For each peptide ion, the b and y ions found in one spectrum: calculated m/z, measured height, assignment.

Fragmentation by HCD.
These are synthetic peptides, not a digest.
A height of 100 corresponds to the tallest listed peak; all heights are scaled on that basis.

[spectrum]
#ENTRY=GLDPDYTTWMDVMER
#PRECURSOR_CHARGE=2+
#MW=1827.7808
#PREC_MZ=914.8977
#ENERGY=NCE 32
mass/charge	Abundance %	Annotation
171.113	23	b2
175.119	24	y1
286.140	14	b3
304.162	7	y2
435.202	16	y3
534.270	40	y4
649.297	33	y5
661.283	11	b6
762.330	5	b7
772.331	15	y12++
780.338	69	y6
863.378	5	b8
966.417	73	y7
1067.465	88	y8
1168.513	100	y9
1331.576	50	y10
1446.603	29	y11
1525.634	4	b13
1543.656	38	y12
1658.682	4	y13

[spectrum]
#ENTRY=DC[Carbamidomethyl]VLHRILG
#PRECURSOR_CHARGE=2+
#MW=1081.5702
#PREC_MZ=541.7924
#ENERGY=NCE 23
mass/charge	Abundance %	Annotation
189.123	7	y2
276.065	34	b2
302.207	3	y3
354.729	2	y6++
375.133	31	b3
391.192	14	b6++
404.264	12	y7++
447.734	63	b7++
458.309	22	y4
484.279	39	y8++
488.217	9	b4
504.276	100	b8++
595.367	45	y5
625.276	12	b5
708.452	41	y6
781.377	7	b6
807.520	20	y7
894.461	6	b7

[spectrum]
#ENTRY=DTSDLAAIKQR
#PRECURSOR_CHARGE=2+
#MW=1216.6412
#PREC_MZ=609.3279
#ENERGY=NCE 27
mass/charge	Abundance %	Annotation
175.119	8	y1
217.082	24	b2
303.178	14	y2
304.114	5	b3
308.200	1	y5++
343.719	6	y6++
400.261	27	y7++
419.141	45	b4
431.272	35	y3
457.775	15	y8++
501.291	57	y9++
532.225	20	b5
544.357	31	y4
551.814	43	y10++
603.262	17	b6
615.394	81	y5
674.299	20	b7
686.431	100	y6
787.383	6	b8
799.515	31	y7
914.542	22	y8
1001.574	35	y9
1043.537	4	b10

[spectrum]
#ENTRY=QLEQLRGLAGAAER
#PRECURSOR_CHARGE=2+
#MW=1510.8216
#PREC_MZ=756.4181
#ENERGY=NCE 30
mass/charge	Abundance %	Annotation
175.119	100	y1
242.150	17	b2
371.193	8	b3
503.257	18	y5
571.325	56	y11++
574.294	20	y6
635.847	10	y12++
744.400	52	y8
768.436	10	b6
1066.600	11	b10
1137.637	11	b11
1337.717	41	b13

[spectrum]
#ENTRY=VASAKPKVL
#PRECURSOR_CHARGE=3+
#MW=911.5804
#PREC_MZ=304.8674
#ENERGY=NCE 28
mass/charge	Abundance %	Annotation
132.102	52	y1
171.113	19	b2
228.663	5	y4++
231.170	20	y2
258.145	6	b3
292.710	9	y5++
328.229	16	y6++
329.182	1	b4
341.716	22	b7++
359.265	13	y3
371.745	46	y7++
391.250	1	b8++
407.263	41	y8++
456.318	100	y4
584.413	23	y5
655.450	21	y6
682.425	18	b7
742.482	14	y7

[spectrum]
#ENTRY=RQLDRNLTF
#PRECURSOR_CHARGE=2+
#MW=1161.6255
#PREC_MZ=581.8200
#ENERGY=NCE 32
mass/charge	Abundance %	Annotation
166.086	100	y1
267.134	43	y2
335.193	22	b5++
392.215	13	b6++
448.757	9	b7++
499.281	38	b8++
513.278	58	b4
650.362	53	y5
765.389	10	y6
878.473	16	y7
1006.532	48	y8

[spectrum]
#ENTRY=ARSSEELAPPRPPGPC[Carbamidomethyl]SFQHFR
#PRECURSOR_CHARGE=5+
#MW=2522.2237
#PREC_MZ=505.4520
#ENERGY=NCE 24
mass/charge	Abundance %	Annotation
175.119	1	y1
228.146	1	b2
230.127	1	y3++
266.130	1	b5++
315.178	1	b3
322.187	1	y2
330.651	3	b6++
367.690	1	y5++
387.193	6	b7++
402.210	1	b4
411.206	1	y6++
422.712	3	b8++
431.230	1	b12+++
459.246	1	y3
528.261	14	y13+++
531.252	5	b5
539.748	1	y8++
560.612	100	y14+++
584.291	7	y15+++
587.305	1	y4
660.295	21	b6
665.311	1	y11++
734.373	1	y5
743.362	1	y12++
773.379	12	b7
791.888	15	y13++
821.405	1	y6
840.415	2	y14++
844.416	3	b8
981.436	1	y7

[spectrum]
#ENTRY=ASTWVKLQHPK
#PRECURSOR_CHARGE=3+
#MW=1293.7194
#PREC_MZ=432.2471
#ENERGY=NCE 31
mass/charge	Abundance %	Annotation
147.113	78	y1
159.076	56	b2
191.116	17	y3++
244.166	100	y2
375.735	22	y6++
381.224	40	y3
425.269	51	y7++
509.283	43	y4
518.309	76	y8++
568.832	60	y9++
612.348	89	y10++
750.462	66	y6
849.531	35	y7

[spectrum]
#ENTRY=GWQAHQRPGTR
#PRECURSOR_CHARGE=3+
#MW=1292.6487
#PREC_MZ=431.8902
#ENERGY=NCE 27
mass/charge	Abundance %	Annotation
175.119	2	y1
215.624	1	y4++
244.108	17	b2
293.675	2	y5++
357.704	7	y6++
372.167	3	b3
426.233	18	y7++
430.241	17	y4
432.715	2	b7++
443.204	1	b4
461.752	53	y8++
509.752	1	b9++
525.781	100	y9++
580.263	1	b5
618.821	1	y10++
708.321	1	b6

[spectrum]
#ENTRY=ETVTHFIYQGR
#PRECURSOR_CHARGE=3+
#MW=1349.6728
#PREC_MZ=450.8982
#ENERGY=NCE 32
mass/charge	Abundance %	Annotation
175.119	20	y1
231.098	2	b2
232.140	27	y2
262.135	5	y4++
360.199	54	y3
460.741	39	y7++
511.264	24	y8++
523.262	100	y4
560.799	7	y9++
568.273	2	b5
611.322	3	y10++
636.346	51	y5
715.341	3	b6
783.415	95	y6
920.474	9	y7
1021.521	5	y8

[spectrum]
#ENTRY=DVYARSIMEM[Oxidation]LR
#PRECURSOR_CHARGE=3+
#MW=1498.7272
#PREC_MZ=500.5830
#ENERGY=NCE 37
mass/charge	Abundance %	Annotation
175.119	90	y1
215.103	37	b2
288.203	20	y2
435.238	7	y3
526.273	8	y8++
561.792	28	y9++
564.281	11	y4
605.304	5	b5
643.323	100	y10++
692.336	12	b6
695.321	16	y5
805.420	3	b7
808.406	4	y6
895.438	7	y7

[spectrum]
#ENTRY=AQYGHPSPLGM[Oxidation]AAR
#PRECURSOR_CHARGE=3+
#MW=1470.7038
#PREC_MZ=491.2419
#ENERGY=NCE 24
mass/charge	Abundance %	Annotation
175.119	1	y1
200.103	25	b2
232.618	1	y4++
246.156	1	y2
261.129	2	y5++
279.127	1	b5++
317.193	3	y3
363.166	1	b3
366.197	13	y7++
371.169	3	b7++
409.713	1	y8++
419.696	1	b8++
458.239	9	y9++
464.229	3	y4
476.238	1	b9++
504.749	1	b10++
521.250	14	y5
526.769	8	y10++
555.280	10	y11++
557.247	3	b5
578.266	1	b11++
613.785	1	b12++
634.334	3	y6
636.811	100	y12++
649.303	1	b13++
700.841	3	y13++
731.387	10	y7
741.331	3	b7
818.419	2	y8
838.384	1	b8
915.472	15	y9
951.468	1	b9
1008.490	1	b10

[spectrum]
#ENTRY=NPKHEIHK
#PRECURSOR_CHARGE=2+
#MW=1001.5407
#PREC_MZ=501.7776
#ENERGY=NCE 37
mass/charge	Abundance %	Annotation
147.113	100	y1
284.172	43	y2
332.182	11	y5++
396.230	9	y6++
397.256	13	y3
428.725	5	b7++
444.756	30	y7++
526.298	40	y4
606.299	9	b5
663.357	43	y5
791.452	11	y6